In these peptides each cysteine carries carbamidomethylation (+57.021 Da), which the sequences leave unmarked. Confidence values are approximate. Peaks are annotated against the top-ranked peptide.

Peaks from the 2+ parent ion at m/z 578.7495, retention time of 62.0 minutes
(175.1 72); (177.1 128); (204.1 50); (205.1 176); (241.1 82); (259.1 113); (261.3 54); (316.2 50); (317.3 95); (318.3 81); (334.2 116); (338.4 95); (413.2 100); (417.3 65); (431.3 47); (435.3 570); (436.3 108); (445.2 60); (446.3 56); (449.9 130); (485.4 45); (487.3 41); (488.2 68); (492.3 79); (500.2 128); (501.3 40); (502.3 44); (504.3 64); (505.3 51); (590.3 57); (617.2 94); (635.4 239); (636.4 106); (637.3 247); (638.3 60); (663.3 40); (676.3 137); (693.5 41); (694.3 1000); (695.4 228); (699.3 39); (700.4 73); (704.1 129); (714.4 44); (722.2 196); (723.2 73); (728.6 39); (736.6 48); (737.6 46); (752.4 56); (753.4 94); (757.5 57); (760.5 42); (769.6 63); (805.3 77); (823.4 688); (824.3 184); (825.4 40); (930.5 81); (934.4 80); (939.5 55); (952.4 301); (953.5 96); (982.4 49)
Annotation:
m/z 175.1: y1
m/z 177.1: a2
m/z 205.1: b2
m/z 316.2: b3-H2O
m/z 334.2: b3
m/z 417.3: y3-H2O
m/z 435.3: y3
m/z 436.3: y3 isotope
m/z 445.2: b4-H2O
m/z 502.3: b5-H2O
m/z 504.3: y4-H2O
m/z 617.2: b6-H2O
m/z 635.4: b6
m/z 636.4: b6 isotope
m/z 637.3: y5
m/z 638.3: y5 isotope
m/z 676.3: y6-H2O
m/z 694.3: y6
m/z 695.4: y6 isotope
m/z 722.2: b7
m/z 723.2: b7 isotope
m/z 805.3: y7-H2O
m/z 823.4: y7
m/z 824.3: y7 isotope
m/z 934.4: y8-H2O
m/z 952.4: y8
m/z 953.5: y8 isotope
m/z 982.4: b9
Leading candidate: GFEEGDSPYR
Estimated confidence: confident, 99%
Also possible: nothing close
Calculated mass: 1155.4833 Da; Matched intensity: 69%; From protein: tRNA (N6-threonylcarbamoyladenosine(37)-N6)-methyltransferase TrmO (B9G79_16065, A0A1Z3NBX4); Stretches of unproven order: G1-F2, P8-Y9

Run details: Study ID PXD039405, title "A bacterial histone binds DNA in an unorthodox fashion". Conditions of this sample: organism: Bdellovibrio bacteriovorus; material: cells; extract: sucrose gradient top fraction (soluble cytosolic proteins); method: LTQ Orbitrap Velos, CID, 120 min stepped gradient. Protease for the digest: trypsin. Fragmented using CID. Low-resolution MS/MS; allow 0.5 m/z on fragment masses.